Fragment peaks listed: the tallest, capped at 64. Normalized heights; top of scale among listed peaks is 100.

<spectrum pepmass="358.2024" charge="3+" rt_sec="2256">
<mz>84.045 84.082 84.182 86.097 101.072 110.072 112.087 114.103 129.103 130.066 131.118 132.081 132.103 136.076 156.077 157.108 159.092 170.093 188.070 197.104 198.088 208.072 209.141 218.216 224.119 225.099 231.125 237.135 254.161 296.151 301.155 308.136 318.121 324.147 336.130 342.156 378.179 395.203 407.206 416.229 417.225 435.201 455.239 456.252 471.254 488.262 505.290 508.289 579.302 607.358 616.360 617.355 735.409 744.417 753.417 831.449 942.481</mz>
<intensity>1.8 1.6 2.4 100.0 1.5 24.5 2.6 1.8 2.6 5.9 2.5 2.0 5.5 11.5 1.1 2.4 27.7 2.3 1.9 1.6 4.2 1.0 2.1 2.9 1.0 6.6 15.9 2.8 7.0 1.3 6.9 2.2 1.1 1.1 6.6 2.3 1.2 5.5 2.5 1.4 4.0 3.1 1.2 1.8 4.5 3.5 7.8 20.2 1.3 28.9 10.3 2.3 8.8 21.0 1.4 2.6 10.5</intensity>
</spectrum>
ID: IQSHVIRGY
P(correct): 0.99
Close rivals: none found
Calculated mass: 1071.5825 Da | Precursor mass error: +2.6 ppm | Matched intensity: 61% | Protein match: Pyridoxal kinase (PDXK, O00764) | Location: 10-18 | Organism: Homo sapiens
What each peak is:
86.097	L/I immonium
607.358	y5
110.072	H immonium
744.417	y6
508.289	y4
136.076	Y immonium
942.481	y8-NH3
225.099	internal SH
395.203	y3
471.254	y8-H2O^2
237.135	internal HV
112.087	R-NH3 immonium
831.449	y7
209.141	internal HV-CO
84.045	Q-NH3 immonium
197.104	internal SH-CO
101.072	Q immonium
416.229	y7^2
378.179	y3-NH3

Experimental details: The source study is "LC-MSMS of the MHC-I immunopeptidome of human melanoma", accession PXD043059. The sample derives from Homo sapiens. The sample: extract: MHC class I immunoprecipitated peptides. Take into account that no protease digestion was applied to these peptides. Recorded on orbitrap.